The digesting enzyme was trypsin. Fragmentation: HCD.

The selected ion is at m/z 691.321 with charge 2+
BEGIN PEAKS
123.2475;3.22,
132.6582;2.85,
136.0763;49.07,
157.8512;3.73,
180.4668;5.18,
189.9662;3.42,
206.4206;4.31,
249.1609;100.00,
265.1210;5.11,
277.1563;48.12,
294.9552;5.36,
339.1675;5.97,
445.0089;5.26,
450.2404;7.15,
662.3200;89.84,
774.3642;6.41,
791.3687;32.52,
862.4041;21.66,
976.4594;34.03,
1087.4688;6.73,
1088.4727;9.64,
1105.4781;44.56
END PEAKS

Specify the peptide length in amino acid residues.
It has 12 residues.

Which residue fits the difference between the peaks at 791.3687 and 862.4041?
A residue mass of 71.0371, that of alanine (A), matches the observed gap of 71.0354.

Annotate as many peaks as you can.
y4	450.2404
y6 +PD	662.3200
y7 +E	791.3687
y8 +A	862.4041
y9 +N	976.4594
y10 +E	1105.4781
b2 +LY	277.1563
y10-H2O	1087.4688
y10-NH3	1088.4727
a2	249.1609
imm Y	136.0763

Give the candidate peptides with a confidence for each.
LYENAEPDTMAK
Est. probability: 0.99